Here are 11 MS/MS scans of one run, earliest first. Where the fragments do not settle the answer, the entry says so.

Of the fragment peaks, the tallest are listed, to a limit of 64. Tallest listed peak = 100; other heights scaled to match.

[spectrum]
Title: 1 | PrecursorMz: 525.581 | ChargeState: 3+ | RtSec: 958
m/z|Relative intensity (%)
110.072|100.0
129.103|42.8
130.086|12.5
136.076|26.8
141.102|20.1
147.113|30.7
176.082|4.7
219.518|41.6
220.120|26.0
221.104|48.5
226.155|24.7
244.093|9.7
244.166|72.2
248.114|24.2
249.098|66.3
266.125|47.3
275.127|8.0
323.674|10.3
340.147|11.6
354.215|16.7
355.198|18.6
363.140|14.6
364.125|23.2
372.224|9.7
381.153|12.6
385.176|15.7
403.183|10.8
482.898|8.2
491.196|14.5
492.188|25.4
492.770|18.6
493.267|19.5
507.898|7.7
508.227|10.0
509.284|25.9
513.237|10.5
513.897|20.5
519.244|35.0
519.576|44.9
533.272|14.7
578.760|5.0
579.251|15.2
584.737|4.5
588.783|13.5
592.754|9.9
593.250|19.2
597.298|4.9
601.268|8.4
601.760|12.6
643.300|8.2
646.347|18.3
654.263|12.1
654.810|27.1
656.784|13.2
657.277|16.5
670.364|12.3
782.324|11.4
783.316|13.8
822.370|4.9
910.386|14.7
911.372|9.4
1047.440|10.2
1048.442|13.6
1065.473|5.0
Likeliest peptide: QHDQYQQHHQPK selected as M+1
Confidence: 0.99
Alternative assignments: nothing close
Modified residues: none
Peak identities:
- immonium H, 110.07
- y2, 244.17
- b2-NH3, 249.10
- b2, 266.13
- parent-NH3(3+), 519.58
- y1-H2O, 129.10
- parent-H2O(3+), 519.24
- y1, 147.11
- y10(2+), 654.81
- immonium Y, 136.08
- y4, 509.28
- b4-NH3, 492.19
- y2-H2O, 226.16
- b2-H2O, 248.11
- b3-NH3, 364.13
- b9-NH3(2+), 593.25
- y3-NH3, 355.20
- y5, 646.35
- y3-H2O, 354.22
- b10-NH3(2+), 657.28
- y8(2+), 533.27
- b7-H2O, 910.39
- b3-H2O, 363.14
- b4-H2O, 491.20
- b8-H2O 13C, 1048.44
- y9-NH3(2+), 588.78
- b10-H2O(2+), 656.78
- b3, 381.15
- b9(2+), 601.76
- y1-NH3, 130.09
- b5-H2O, 654.26
- b6-H2O, 782.32
- int. QHH, 403.18
- y5(2+), 323.67
- b8-H2O, 1047.44
- b9-H2O(2+), 592.75
- int. DQ, 244.09
- y3, 372.22
- b7-NH3, 911.37
- int. HH, 275.13
- y9(2+), 597.30

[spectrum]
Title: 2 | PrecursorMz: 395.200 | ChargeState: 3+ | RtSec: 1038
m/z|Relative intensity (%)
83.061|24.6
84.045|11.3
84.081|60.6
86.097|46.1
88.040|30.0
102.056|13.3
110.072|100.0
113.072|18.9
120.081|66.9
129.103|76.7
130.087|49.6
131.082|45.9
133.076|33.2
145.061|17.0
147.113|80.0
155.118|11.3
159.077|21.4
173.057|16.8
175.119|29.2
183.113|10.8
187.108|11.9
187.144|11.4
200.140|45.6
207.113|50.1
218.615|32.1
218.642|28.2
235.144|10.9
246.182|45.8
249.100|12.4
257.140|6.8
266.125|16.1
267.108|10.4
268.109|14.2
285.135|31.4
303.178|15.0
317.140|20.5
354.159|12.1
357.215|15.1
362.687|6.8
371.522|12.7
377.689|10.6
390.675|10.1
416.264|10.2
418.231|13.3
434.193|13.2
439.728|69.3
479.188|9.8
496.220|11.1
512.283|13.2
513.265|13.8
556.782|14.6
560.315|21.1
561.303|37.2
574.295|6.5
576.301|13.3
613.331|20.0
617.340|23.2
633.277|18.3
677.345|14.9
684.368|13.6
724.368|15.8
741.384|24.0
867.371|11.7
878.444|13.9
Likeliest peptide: ASFHQTHEVK
Confidence: 0.99
Alternative assignments: nothing close
Modified residues: none; From protein: Larval serum protein 1 beta chain (Lsp1beta, P11996); Protein positions: 17-26
Peak identities:
- immonium H, 110.07
- y1, 147.11
- y1-H2O, 129.10
- y7(2+), 439.73
- immonium F, 120.08
- immonium K-NH3, 84.08
- y1-NH3, 130.09
- a2, 131.08
- y2, 246.18
- y6, 741.38
- b2, 159.08
- y5, 613.33
- y6-NH3, 724.37
- y3-H2O, 357.22
- y9(2+), 556.78
- y7, 878.44
- y8(2+), 513.27
- immonium E, 102.06
- y4, 512.28
- y9(3+), 371.52
- immonium E-H2O, 84.05
- int. QTHE, 496.22
- y6-NH3(2+), 362.69

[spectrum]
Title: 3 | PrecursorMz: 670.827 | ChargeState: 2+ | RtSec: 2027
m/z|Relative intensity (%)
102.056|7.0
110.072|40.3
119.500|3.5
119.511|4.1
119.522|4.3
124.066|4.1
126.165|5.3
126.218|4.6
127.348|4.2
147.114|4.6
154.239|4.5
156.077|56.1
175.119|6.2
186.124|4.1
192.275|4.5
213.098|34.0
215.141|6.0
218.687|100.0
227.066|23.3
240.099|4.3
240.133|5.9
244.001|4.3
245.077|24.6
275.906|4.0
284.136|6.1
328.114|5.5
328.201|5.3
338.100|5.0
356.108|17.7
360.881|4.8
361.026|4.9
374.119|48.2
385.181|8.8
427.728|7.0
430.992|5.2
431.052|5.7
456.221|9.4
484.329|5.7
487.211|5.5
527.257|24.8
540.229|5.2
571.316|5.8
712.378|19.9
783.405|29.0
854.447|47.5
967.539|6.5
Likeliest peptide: EDEIAAK(+57.02)AATAGH
Confidence: 0.90
Alternative assignments: nothing close
Modified residues: carbamidomethylation on K7; From protein: Large ribosomal subunit protein eL19 (RpL19, P36241); Protein positions: 191-203
Peak identities:
- y1, 156.08
- b3, 374.12
- y9, 854.45
- immonium H, 110.07
- y2, 213.10
- y8, 783.41
- y6, 527.26
- b2, 245.08
- b2-H2O, 227.07
- y7, 712.38
- b3-H2O, 356.11
- y5, 456.22
- y4, 385.18
- a1, 102.06
- y9(2+), 427.73
- y10, 967.54
- y3, 284.14
- int. AAK(+57.02), 328.20
- b5-H2O, 540.23

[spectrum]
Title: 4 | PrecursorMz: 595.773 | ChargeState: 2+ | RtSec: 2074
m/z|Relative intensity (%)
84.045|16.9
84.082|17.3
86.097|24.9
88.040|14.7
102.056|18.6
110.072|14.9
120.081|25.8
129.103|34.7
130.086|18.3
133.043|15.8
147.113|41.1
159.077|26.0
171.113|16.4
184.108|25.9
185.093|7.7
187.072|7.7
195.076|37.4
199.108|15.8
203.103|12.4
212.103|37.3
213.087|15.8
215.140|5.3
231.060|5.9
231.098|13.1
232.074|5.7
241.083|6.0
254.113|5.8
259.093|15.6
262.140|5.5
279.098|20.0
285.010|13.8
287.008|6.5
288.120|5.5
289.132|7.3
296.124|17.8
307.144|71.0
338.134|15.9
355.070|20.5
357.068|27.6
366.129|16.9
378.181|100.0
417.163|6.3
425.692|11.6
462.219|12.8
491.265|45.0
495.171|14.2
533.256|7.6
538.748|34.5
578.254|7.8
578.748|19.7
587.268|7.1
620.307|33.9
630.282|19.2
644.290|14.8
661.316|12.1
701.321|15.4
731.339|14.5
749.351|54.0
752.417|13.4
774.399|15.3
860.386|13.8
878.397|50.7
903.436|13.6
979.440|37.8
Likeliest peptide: no reliable match

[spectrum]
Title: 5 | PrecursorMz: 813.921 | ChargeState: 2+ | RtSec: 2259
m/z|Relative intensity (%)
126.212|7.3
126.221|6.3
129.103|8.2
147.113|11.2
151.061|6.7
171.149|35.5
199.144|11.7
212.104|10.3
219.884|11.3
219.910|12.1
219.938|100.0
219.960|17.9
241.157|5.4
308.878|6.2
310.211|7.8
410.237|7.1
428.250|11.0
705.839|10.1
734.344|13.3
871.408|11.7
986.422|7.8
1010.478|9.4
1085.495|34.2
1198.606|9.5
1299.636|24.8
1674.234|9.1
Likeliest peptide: VVQTIVDHHYDATK selected as M+1
Confidence: 0.99
Alternative assignments: nothing close
Modified residues: none; From protein: Kazachoc, isoform D (kcc, Q8MLQ5); Protein positions: 922-935
Peak identities:
- a2, 171.15
- y9, 1085.50
- y11, 1299.64
- y6, 734.34
- y7, 871.41
- b2, 199.14
- y1, 147.11
- b4, 428.25
- y12-NH3(2+), 705.84
- y10, 1198.61
- y1-H2O, 129.10
- y8, 986.42
- b4-H2O, 410.24

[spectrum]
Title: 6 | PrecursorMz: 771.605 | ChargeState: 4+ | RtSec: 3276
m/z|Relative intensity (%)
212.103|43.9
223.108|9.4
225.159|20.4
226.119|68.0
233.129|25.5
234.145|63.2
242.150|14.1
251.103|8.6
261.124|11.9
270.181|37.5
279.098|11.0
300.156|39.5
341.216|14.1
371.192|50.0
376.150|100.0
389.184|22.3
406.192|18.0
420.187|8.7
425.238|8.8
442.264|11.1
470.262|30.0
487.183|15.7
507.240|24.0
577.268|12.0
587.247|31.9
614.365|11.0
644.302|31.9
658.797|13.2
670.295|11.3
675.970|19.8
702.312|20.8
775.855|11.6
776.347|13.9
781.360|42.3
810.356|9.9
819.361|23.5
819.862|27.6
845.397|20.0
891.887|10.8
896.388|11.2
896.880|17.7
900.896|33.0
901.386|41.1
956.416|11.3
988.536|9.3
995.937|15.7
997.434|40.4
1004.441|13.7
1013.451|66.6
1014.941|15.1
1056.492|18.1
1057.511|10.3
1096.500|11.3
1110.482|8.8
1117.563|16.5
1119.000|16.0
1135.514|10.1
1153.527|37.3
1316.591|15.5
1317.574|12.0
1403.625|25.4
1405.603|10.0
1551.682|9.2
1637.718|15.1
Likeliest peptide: VAVAEPYDPNPQYSFSYGVTDHHTGDSK selected as M+2
Confidence: 0.99
Alternative assignments: nothing close
Modified residues: none
Peak identities:
- int. PYD, 376.15
- int. PQ, 226.12
- y18(2+), 1013.45
- y2, 234.15
- int. AVAE, 371.19
- int. PN, 212.10
- y7, 781.36
- y9, 997.43
- int. VAE, 300.16
- b3, 270.18
- y11, 1153.53
- y16(2+), 900.90
- int. PYDPN, 587.25
- y6, 644.30
- b5, 470.26
- y15(2+) 13C, 819.86
- y13, 1403.63
- y5, 507.24
- y15(2+), 819.36
- int. PQY, 389.18
- y13(2+), 702.31
- b8, 845.40
- y18(3+), 675.97
- b10, 1056.49
- y4, 406.19
- y20(2+), 1119.00
- y12, 1316.59
- y15, 1637.72
- int. AVA, 242.15
- b4, 341.22
- y18-H2O(2+), 1004.44
- y12(2+), 658.80
- y11(2+), 577.27
- y7(3+), 261.12
- y14(2+), 775.86
- y10, 1096.50
- y17-NH3(2+), 956.42
- y8, 896.39
- a5, 442.26
- int. YD, 279.10
- y16-H2O(2+), 891.89
- y11-H2O, 1135.51
- y15-H2O(2+), 810.36
- int. YS-CO, 223.11
- y20-NH3(2+), 1110.48
- int. YS, 251.10

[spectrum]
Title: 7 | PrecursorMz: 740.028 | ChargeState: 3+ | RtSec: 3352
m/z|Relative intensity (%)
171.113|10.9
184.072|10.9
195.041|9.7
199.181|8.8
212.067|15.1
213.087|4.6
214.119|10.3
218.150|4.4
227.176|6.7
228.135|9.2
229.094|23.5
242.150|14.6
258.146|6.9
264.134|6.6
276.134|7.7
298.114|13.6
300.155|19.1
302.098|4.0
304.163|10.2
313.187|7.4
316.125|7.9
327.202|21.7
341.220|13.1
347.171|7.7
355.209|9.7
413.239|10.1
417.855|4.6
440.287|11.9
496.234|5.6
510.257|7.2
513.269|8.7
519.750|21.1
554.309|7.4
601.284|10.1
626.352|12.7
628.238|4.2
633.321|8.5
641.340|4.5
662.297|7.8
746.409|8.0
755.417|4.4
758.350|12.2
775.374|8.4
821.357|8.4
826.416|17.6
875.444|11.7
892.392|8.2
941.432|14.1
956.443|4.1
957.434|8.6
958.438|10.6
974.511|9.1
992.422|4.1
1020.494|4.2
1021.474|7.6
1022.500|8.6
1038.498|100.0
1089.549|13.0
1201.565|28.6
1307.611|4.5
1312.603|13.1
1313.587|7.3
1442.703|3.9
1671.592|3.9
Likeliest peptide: NNSFQALIQYPDANSAQHAK selected as M+1
Confidence: 0.99
Alternative assignments: nothing close
Modified residues: none; From protein: Hephaestus, isoform Y (heph, A0A0B4K6W9); Protein positions: 554-573
Peak identities:
- y10, 1038.50
- y11, 1201.57
- b2, 229.09
- y10(2+), 519.75
- y8, 826.42
- b2-NH3, 212.07
- int. IQ, 242.15
- y9, 941.43
- b3-H2O, 298.11
- y12-NH3, 1312.60
- b7-NH3, 758.35
- y11(2+), 601.28
- y3, 355.21
- int. LI-CO, 199.18
- b7, 775.37
- b3, 316.13
- b6, 662.30
- int. FQ, 276.13
- int. FQA, 347.17
- y10-NH3, 1021.47
- int. QAL, 313.19
- y5, 554.31
- int. LI, 227.18
- int. PD, 213.09
- y6, 641.34
- y2, 218.15
- y10-H2O, 1020.49
- y13, 1442.70

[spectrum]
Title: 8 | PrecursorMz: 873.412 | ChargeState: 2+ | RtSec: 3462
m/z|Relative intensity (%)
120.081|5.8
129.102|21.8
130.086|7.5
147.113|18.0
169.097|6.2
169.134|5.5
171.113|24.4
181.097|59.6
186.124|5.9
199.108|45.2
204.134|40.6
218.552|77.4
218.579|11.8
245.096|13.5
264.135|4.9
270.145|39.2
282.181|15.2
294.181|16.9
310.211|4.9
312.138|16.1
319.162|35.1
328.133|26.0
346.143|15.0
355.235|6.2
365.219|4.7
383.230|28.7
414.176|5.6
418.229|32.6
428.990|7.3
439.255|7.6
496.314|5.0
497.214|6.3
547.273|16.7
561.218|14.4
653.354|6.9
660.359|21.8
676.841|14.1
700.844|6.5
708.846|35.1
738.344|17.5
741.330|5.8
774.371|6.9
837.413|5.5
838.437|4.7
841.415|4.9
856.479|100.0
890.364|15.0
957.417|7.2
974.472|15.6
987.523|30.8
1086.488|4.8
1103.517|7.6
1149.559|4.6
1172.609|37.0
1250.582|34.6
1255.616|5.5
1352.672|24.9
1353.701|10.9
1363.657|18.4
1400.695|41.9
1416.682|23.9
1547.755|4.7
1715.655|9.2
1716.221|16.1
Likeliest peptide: PTM(+15.99)PMGQMPVLEVDGK
Confidence: 0.70
Alternative assignments: PTMPM(+15.99)GQMPVLEVDGK 0.20
From protein: Glutathione S-transferase S1 (GstS1, P41043); Protein positions: 90-105
Peak identities for the first candidate:
- y8, 856.48
- b2-H2O, 181.10
- b2, 199.11
- y13, 1400.70
- y2, 204.13
- y11, 1172.61
- y3, 319.16
- y4, 418.23
- y9, 987.52
- b3-H2O, 328.13
- a2, 171.11
- y1-H2O, 129.10
- y6, 660.36
- y1, 147.11
- y5, 547.27
- b3, 346.14
- b8, 890.36
- int. M(+15.99)P, 245.10
- int. PVLE, 439.26
- y1-NH3, 130.09
- int. PVLEVD, 653.35
- y14(2+), 774.37
- y13(2+), 700.84
- y2-H2O, 186.12
- parent-CH4SO(2+), 841.42
- int. PVL, 310.21
- b10, 1086.49

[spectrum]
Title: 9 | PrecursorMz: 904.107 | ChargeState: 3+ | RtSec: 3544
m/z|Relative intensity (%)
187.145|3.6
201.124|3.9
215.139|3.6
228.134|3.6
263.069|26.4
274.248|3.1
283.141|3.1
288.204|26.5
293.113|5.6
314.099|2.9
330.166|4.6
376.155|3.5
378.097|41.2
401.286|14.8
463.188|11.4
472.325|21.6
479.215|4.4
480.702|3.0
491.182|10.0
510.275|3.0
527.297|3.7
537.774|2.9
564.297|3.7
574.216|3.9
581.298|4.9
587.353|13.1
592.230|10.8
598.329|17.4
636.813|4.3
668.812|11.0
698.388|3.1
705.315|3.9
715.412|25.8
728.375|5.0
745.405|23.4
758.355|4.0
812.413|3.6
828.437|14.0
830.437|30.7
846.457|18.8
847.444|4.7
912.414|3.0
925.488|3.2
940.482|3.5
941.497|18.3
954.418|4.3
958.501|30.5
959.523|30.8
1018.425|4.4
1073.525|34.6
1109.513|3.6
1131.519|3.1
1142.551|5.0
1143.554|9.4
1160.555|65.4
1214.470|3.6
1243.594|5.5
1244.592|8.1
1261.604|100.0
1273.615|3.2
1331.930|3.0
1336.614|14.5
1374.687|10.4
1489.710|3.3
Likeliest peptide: LNNK(+57.02)AFTIDM(+15.99)DITSDQDQDAIIR
Confidence: 0.65
Alternative assignments: (+57.02)-LNNKAFTIDM(+15.99)DITSDQDQDAIIR 0.05
Peak identities for the first candidate:
- y11, 1261.60
- y10, 1160.56
- int. DM(+15.99)D, 378.10
- y9, 1073.53
- b8, 959.52
- y7, 830.44
- y8, 958.50
- y2, 288.20
- int. DM(+15.99), 263.07
- y6, 715.41
- b6, 745.41
- y4, 472.33
- b7, 846.46
- b5, 598.33
- y3, 401.29
- b11, 1336.61
- b7-H2O, 828.44
- y5, 587.35
- b11(2+), 668.81
- y12, 1374.69
- int. IDM(+15.99)D, 491.18
- y11-NH3, 1244.59
- y11-H2O, 1243.59
- b6-NH3, 728.38
- y10-H2O, 1142.55
- b5-NH3, 581.30
- int. TID, 330.17
- b4, 527.30
- b2, 228.13
- int. TI-CO, 187.15
- y7-H2O, 812.41
- int. TI, 215.14
- int. IDM(+15.99), 376.16
- y8-H2O, 940.48
- y13, 1489.71
- y6-NH3, 698.39
- b4-NH3, 510.28
- b9(2+), 537.77

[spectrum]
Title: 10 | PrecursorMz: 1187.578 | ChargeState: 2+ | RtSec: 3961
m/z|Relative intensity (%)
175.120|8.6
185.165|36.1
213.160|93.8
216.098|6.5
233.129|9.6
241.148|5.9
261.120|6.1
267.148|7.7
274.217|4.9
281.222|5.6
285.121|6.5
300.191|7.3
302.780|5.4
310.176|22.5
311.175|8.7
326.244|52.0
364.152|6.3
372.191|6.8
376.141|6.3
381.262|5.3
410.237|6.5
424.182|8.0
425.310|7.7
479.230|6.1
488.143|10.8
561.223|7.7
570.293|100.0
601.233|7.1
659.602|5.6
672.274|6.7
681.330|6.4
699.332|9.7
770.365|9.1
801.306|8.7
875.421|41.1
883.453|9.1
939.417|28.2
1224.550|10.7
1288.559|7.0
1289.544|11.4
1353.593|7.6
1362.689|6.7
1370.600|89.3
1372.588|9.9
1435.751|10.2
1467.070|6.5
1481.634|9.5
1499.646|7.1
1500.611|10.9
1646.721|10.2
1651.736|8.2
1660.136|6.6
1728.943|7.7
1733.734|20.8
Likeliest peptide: IVIVSQSFEPDC(+57.02)DLAEPYYK selected as M+1
Confidence: 0.99
Alternative assignments: nothing close
Modified residues: carbamidomethylation on C12; From protein: Insulin-degrading enzyme (Ide, P22817); Protein positions: 451-470
Peak identities:
- y4, 570.29
- b2, 213.16
- y11, 1370.60
- b3, 326.24
- a2, 185.17
- y2, 310.18
- y14, 1733.73
- int. PDC(+57.02)D, 488.14
- y13, 1646.72
- y5, 699.33
- y12-H2O, 1481.63
- y7, 883.45
- y6, 770.37
- b4, 425.31
- y11-NH3, 1353.59
- int. IVS, 300.19
- y12, 1499.65
- int. PDC(+57.02)DL, 601.23
- int. SQ, 216.10
- y5-H2O, 681.33
- int. SFE, 364.15

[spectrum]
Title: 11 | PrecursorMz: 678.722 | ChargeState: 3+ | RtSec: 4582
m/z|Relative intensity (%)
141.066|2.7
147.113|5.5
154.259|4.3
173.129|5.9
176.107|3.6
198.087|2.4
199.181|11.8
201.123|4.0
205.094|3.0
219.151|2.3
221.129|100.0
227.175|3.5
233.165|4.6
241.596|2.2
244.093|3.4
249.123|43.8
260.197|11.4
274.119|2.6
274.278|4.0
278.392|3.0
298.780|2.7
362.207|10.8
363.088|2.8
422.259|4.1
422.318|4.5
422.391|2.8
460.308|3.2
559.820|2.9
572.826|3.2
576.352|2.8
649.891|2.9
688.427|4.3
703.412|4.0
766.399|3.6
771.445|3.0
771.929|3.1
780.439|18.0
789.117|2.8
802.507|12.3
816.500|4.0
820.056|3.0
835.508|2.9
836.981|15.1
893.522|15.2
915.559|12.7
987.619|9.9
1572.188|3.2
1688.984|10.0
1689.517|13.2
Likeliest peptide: TFLIEDQSLK(+57.02)TIQSILK
Confidence: 0.75
Alternative assignments: nothing close
Peak identities:
- a2, 221.13
- b2, 249.12
- y13(2+), 780.44
- y15(2+), 893.52
- y14(2+), 836.98
- y7, 802.51
- int. LI-CO, 199.18
- y2, 260.20
- b3, 362.21
- y8, 987.62
- int. SL-CO, 173.13
- y1, 147.11
- int. SL, 201.12
- int. LI, 227.18
- int. DQ, 244.09
- y4, 460.31
- y13-NH3(2+), 771.93
- y11-NH3(2+), 649.89

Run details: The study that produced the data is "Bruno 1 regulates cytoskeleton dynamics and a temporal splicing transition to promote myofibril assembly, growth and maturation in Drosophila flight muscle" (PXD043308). Organism(s): Drosophila melanogaster. The protein sample was treated with trypsin for digestion. Spectra were acquired by HCD fragmentation; the instrument was Q Exactive HF.